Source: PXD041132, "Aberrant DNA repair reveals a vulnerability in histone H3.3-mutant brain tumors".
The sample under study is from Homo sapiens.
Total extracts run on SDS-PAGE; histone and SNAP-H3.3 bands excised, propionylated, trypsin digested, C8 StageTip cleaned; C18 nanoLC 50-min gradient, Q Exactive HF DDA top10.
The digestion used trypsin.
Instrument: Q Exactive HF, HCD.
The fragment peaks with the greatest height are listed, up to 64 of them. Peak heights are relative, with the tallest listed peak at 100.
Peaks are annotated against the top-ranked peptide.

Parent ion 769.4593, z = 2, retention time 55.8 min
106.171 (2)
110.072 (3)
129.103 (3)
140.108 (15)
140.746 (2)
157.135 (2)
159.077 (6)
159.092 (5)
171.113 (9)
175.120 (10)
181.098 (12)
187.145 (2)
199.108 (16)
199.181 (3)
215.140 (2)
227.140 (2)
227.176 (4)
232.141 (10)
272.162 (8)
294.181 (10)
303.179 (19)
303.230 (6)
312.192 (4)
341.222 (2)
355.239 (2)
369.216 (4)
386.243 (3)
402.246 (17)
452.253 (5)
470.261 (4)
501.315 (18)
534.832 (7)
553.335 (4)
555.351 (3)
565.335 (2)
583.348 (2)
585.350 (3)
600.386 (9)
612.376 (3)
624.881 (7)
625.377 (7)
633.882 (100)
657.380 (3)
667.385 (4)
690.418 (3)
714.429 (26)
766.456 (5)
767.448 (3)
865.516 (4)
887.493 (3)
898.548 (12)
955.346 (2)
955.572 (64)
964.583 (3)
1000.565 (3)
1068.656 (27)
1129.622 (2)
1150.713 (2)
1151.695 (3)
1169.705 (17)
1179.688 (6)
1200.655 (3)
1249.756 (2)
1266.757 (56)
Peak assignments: [(175.120, "y1 +R"), (232.141, "y2 +G"), (303.179, "y3 +A"), (402.246, "y4 +V"), (501.315, "y5 +V"), (600.386, "y6 +V"), (714.429, "y7 +N"), (898.548, "y8 +K(+56.03)"), (955.572, "y9 +G"), (1068.656, "y10 +L"), (534.832, "y10^2"), (1169.705, "y11 +T"), (585.350, "y11^2"), (1266.757, "y12 +P"), (633.882, "y12^2"), (690.418, "y13^2 +I"), (159.077, "b2 +TG"), (272.162, "b3 +I"), (369.216, "b4 +P"), (470.261, "b5 +T"), (583.348, "b6 +L"), (1151.695, "y11-H2O"), (624.881, "y12-H2O^2"), (452.253, "b5-H2O"), (565.335, "b6-H2O"), (341.222, "a4"), (555.351, "a6"), (171.113, "int GI"), (181.098, "int PT-H2O"), (187.145, "int TL-CO"), (199.108, "int PT"), (215.140, "int TL"), (294.181, "int IPT-H2O"), (312.192, "int IPT"), (553.335, "int PTLGK(+56.03)"), (625.377, "y12-H2O^2 M+1")]
Top hit: TGIPTLGK(+56.03)NVVVAGR, 90%
Explained intensity: 84%
Backbone bonds with an ion: 13 of 14